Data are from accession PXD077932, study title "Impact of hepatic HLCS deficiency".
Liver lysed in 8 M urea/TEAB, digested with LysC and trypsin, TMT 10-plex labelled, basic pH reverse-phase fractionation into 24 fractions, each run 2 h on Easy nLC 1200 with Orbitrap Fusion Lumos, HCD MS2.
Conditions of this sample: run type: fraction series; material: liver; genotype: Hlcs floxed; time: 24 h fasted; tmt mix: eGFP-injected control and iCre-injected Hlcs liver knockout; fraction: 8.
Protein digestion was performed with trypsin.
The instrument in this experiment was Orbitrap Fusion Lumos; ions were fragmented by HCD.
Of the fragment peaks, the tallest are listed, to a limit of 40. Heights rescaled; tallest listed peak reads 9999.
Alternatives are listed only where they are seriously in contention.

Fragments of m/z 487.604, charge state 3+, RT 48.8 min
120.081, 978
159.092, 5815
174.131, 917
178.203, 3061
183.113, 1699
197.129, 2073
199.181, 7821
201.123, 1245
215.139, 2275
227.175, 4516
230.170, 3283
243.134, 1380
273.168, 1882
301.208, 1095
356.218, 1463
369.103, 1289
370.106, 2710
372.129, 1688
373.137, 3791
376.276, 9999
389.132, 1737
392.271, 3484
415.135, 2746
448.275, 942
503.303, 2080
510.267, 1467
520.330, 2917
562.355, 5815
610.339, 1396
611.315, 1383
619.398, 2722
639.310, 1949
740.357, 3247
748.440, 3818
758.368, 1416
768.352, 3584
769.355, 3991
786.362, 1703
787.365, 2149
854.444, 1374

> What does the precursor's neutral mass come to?
Neutral mass: 1459.790 Da; formula: (m/z − 1.00728) × 3.

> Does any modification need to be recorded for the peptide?
Yes, report a TMT 6/10/11-plex tag on K9.

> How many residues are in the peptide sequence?
9 residues.

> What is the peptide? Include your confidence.
ELEREELWK(tmt) [99%]

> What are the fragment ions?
{"y1": 376.276, "Imm-W": 159.092, "y2": 562.355, "b6-18": 768.352, "tag ion": 230.170, "a2": 215.139, "b5-18": 639.310, "y2-17^2+": 273.168, "b6": 786.362, "b4-18": 510.267, "a6": 758.368, "b2": 243.134}

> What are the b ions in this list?
b2 and b6.

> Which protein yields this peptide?
Serine/threonine-protein phosphatase 2A 56 kDa regulatory subunit alpha isoform (Ppp2r5a, Q6PD03), residues 448 to 456.

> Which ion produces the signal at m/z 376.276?
m/z: 376.276 | Ion: y1 | Description: the last residue (K), charge 1+

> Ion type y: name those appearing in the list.
y1 and y2.